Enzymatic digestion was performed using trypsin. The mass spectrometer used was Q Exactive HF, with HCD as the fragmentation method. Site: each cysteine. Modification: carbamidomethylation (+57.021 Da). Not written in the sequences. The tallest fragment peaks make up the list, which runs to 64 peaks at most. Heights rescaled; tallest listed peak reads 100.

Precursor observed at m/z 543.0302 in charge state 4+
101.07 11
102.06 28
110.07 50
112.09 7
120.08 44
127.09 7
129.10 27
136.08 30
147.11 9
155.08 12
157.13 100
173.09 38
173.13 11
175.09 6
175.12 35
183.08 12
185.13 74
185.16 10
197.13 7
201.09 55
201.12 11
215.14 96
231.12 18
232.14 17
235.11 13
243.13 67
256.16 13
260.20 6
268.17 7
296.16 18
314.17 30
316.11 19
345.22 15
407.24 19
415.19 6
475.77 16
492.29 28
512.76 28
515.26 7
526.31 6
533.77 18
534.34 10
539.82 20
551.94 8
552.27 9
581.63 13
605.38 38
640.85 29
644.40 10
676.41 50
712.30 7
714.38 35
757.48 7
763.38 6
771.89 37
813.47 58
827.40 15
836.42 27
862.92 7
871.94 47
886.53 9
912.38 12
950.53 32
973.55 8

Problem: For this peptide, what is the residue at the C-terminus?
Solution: That is arginine (R).

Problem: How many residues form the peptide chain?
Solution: Its length is 19 residues.

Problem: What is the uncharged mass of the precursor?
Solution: Take the m/z, subtract 1.00728, multiply what remains by 4, and you get 2168.092 Da.

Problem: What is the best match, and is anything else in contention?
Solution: IEALAEDFSDKHHALFLGR (99%)

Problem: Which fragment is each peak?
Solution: 157.13 [int(AL-CO)] | 215.14 [a2] | 185.13 [int(AL)] | 243.13 [b2] | 813.47 [y7] | 201.09 [int(EA)] | 110.07 [imm H] | 676.41 [y6] | 871.94 [y15 2+] | 120.08 [imm F] | 605.38 [y5] | 173.09 [int(EA-CO)] | 771.89 [y13 2+] | 175.12 [y1] | 714.38 [y12 2+] | 950.53 [y8] | 314.17 [b3] | 640.85 [y11 2+] | 492.29 [y4] | 102.06 [imm E] | 836.42 [y14 2+] | 539.82 [y9 2+] | 316.11 [int(AED)] | 407.24 [y7 2+] | 296.16 [b3-H2O] | 232.14 [y2] | 475.77 [y8 2+] | 827.40 [y14-H2O 2+] | 345.22 [y3] | 581.63 [y15 3+] | 235.11 [int(FS)] | 256.16 [int(ALA)] | 183.08 [int(EA-H2O)] | 112.09 [imm R-NH3] | 862.92 [y15-H2O 2+] | 763.38 [y13-NH3 2+]